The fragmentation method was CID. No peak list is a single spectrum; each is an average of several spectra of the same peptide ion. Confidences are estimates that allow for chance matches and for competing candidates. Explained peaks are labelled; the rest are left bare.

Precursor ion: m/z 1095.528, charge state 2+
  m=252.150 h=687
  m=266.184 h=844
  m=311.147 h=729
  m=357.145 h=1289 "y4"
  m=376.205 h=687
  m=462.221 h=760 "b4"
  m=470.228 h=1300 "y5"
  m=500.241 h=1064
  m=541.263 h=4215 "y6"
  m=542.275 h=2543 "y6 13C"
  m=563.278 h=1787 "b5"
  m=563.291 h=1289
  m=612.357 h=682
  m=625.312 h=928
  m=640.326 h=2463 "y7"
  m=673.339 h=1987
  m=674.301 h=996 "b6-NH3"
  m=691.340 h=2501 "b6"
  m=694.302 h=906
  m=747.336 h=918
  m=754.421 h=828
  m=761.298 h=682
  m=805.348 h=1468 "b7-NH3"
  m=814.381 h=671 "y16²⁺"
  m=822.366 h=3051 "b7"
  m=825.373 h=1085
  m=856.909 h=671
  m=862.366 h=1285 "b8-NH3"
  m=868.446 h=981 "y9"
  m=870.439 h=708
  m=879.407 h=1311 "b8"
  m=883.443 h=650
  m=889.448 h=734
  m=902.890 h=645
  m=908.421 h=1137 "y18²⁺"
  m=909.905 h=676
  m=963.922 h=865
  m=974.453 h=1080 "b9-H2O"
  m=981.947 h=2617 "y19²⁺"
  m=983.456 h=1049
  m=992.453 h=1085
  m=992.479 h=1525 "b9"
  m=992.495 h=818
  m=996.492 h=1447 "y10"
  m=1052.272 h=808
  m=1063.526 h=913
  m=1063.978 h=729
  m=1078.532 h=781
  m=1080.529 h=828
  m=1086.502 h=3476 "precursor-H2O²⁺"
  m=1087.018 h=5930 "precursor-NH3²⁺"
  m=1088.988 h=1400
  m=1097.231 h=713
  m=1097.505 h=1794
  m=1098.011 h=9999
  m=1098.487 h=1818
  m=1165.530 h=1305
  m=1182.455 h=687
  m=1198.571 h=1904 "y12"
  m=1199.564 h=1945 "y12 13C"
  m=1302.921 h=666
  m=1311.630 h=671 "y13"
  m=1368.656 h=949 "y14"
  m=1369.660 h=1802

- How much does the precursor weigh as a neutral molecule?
  The expression (m/z − 1.00728) × 2 evaluates to 2189.041 Da.

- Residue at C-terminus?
  Residue: histidine (H).

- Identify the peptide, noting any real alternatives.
  1. QVFSTQMGLSDQDIVALSGGH [0.99]

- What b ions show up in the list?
  b4, b5, b6, b7, b8 and b9.

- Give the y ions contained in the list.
  y4, y5, y6, y7, y9, y10, y12, y13, y14, y16, y18 and y19.

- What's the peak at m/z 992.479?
  It is b9 at m/z 992.479: the first 9 residues (QVFSTQMGL), charge 1+.